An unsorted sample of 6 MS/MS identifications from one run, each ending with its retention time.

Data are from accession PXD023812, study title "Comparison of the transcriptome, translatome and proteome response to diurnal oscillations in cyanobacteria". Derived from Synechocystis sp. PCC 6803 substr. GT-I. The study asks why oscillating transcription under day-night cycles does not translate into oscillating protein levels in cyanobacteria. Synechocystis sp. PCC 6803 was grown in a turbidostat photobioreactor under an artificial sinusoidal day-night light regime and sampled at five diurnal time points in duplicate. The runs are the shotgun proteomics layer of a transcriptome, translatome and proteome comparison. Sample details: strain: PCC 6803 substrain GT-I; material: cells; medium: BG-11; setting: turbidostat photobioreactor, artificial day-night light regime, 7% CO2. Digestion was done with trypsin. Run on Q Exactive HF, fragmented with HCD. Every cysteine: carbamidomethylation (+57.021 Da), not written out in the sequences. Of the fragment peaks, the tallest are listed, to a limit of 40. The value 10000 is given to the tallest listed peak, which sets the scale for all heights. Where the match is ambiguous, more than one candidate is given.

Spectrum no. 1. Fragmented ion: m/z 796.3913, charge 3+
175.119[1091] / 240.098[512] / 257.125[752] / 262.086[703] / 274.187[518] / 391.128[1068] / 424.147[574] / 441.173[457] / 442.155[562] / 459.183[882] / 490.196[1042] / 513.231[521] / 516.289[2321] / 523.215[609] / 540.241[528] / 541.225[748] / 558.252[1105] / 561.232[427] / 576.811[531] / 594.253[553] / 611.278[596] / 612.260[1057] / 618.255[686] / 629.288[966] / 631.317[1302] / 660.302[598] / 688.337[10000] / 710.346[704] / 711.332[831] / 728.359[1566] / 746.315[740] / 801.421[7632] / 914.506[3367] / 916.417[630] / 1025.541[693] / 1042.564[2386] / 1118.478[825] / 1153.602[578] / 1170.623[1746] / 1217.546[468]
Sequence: SAGNEVAVTCEVQQLLGDNQVR
Assignment confidence: 99%
Fragment matches:
y1	175.119
internal QQ	257.125
internal TC	262.086
y2	274.187
internal TCE	391.128
b5-H2O	441.173
b5-NH3	442.155
b5	459.183
internal VTCE	490.196
y4	516.289
b6-H2O	540.241
b6-NH3	541.225
b6	558.252
y10-H2O++	576.811
b7-H2O	611.278
b7-NH3	612.260
b7	629.288
y5	631.317
y6	688.337
b8-H2O	710.346
b8-NH3	711.332
b8	728.359
y7	801.421
y8	914.506
y9-NH3	1025.541
y9	1042.564
b11	1118.478
y10-NH3	1153.602
y10	1170.623
b12	1217.546
Eluted at 56.5 min

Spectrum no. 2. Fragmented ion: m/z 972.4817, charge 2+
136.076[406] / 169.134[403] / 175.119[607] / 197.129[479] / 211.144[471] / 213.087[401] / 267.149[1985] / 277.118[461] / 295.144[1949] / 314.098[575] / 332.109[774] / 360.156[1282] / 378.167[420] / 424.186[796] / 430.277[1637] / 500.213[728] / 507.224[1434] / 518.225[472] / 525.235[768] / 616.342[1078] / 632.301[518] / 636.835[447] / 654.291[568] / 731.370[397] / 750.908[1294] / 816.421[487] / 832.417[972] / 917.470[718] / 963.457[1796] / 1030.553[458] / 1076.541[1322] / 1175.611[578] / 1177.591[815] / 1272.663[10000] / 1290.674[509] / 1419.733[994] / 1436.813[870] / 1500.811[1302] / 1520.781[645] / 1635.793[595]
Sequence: FFETFPVIMTDADGVVR
Assignment confidence: 99%
Fragment matches:
internal PV-CO	169.134
y1	175.119
internal PV	197.129
a2	267.149
internal FE	277.118
b2	295.144
internal FET-H2O	360.156
internal FET	378.167
b3	424.186
y4	430.277
b4-H2O	507.224
b4	525.235
y6	616.342
y12++	636.835
b5-H2O	654.291
y7	731.370
y8	832.417
y9	963.457
y10	1076.541
y11	1175.611
y12	1272.663
y13	1419.733
y14	1520.781
Eluted at 64.9 min

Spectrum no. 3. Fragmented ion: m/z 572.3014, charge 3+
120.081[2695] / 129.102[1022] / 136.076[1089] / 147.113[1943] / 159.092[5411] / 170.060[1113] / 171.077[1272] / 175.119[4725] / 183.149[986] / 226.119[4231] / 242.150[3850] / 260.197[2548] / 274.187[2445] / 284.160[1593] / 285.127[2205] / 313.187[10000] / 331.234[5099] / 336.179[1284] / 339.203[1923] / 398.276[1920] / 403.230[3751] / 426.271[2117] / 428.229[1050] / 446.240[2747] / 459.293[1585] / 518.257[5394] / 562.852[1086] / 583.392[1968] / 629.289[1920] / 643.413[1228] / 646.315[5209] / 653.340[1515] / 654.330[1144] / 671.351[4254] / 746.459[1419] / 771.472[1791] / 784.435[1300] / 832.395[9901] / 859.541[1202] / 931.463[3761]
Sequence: QLGFPQIVWQN[+0.9840]EVR
Assignment confidence: 99%
Fragment matches:
immonium F	120.081
immonium W	159.092
y1	175.119
internal PQ	226.119
b2	242.150
y2	274.187
internal PQI	339.203
y3	403.230
b4-H2O	428.229
b4	446.240
y4	518.257
y5-NH3	629.289
y5	646.315
b6-H2O	653.340
b6-NH3	654.330
b6	671.351
b7	784.435
y6	832.395
y7	931.463
Eluted at 58.4 min

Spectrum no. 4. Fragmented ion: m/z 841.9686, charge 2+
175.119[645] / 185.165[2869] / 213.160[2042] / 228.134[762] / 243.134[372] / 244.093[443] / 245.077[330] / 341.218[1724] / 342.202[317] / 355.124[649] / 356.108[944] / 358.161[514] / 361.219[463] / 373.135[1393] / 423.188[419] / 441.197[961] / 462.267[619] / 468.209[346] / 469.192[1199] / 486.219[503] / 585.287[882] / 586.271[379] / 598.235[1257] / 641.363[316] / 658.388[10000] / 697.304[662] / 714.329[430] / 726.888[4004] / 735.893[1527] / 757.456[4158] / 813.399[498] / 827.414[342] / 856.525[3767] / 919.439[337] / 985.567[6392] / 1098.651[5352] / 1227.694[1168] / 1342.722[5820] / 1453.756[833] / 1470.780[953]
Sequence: IVQN[+0.9840]EIEVVPVTSVR
Assignment confidence: 99%
Fragment matches:
y1	175.119
a2	185.165
b2	213.160
internal VQ	228.134
internal EI	243.134
internal QN[+0.9840]	244.093
internal N[+0.9840]E	245.077
b3	341.218
internal IEV	342.202
internal QN[+0.9840]E-H2O	355.124
internal N[+0.9840]EI	358.161
y3	361.219
internal QN[+0.9840]E	373.135
y4	462.267
internal QN[+0.9840]EI	486.219
b5	585.287
y6-NH3	641.363
y6	658.388
y13-H2O++	726.888
y13++	735.893
y7	757.456
b7	827.414
y8	856.525
y9	985.567
y10	1098.651
y11	1227.694
y12	1342.722
y13-NH3	1453.756
y13	1470.780
Eluted at 45.8 min

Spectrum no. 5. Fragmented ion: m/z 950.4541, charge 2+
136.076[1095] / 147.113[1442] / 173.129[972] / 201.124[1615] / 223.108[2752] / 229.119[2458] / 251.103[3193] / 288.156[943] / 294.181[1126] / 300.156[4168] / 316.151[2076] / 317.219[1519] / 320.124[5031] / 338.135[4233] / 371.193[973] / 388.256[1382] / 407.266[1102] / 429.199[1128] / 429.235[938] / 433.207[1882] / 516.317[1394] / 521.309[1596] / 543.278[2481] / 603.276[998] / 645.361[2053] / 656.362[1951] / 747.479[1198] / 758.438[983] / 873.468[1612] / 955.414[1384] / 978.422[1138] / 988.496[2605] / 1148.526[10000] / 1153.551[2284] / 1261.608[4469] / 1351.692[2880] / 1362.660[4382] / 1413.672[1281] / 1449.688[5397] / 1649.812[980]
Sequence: SYSLSTLCN[+0.9840]DIEQAGLK
Assignment confidence: 99%
Fragment matches:
immonium Y	136.076
y1	147.113
internal SL-CO	173.129
internal SL	201.124
a2	223.108
internal DI	229.119
b2	251.103
internal SLS	288.156
y3	317.219
b3-H2O	320.124
b3	338.135
internal IEQ	371.193
y4	388.256
b4-H2O	433.207
y5	516.317
y6	645.361
y7	758.438
y8	873.468
y9	988.496
y10	1148.526
y11	1261.608
y12	1362.660
y13	1449.688
y15	1649.812
Eluted at 55.4 min

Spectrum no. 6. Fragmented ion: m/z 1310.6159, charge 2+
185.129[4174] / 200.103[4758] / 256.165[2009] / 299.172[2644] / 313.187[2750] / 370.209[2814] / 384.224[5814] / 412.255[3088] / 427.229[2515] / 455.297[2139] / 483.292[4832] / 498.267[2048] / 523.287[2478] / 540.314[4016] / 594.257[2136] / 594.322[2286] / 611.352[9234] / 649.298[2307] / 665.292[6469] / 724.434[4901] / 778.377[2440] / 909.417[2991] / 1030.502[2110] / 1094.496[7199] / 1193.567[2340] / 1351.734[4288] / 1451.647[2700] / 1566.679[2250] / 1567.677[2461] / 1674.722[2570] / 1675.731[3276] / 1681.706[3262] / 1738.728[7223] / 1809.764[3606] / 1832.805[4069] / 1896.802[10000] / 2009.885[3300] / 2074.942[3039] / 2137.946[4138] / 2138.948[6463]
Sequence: AIAQVGAISAGN[+0.9840]DEEVGQMIANAM[+15.9949]DK
Assignment confidence: 98%
Fragment matches:
b2	185.129
internal AQ	200.103
b3	256.165
internal AQV	299.172
internal IAQ	313.187
internal IANA	370.209
b4	384.224
internal IAQV	412.255
a5	455.297
b5	483.292
b6-NH3	523.287
b6	540.314
y5	594.257
b7-NH3	594.322
b7	611.352
y6	665.292
b8	724.434
y7	778.377
y8	909.417
y10-CH4SO	1030.502
y10	1094.496
y11	1193.567
y13	1451.647
y14	1566.679
y14 M+1	1567.677
y16-CH4SO	1674.722
y16-CH4SO M+1	1675.731
y15	1681.706
y16	1738.728
y17	1809.764
y18-CH4SO	1832.805
y18	1896.802
y19	2009.885
y21	2137.946
y21 M+1	2138.948
Eluted at 52.7 min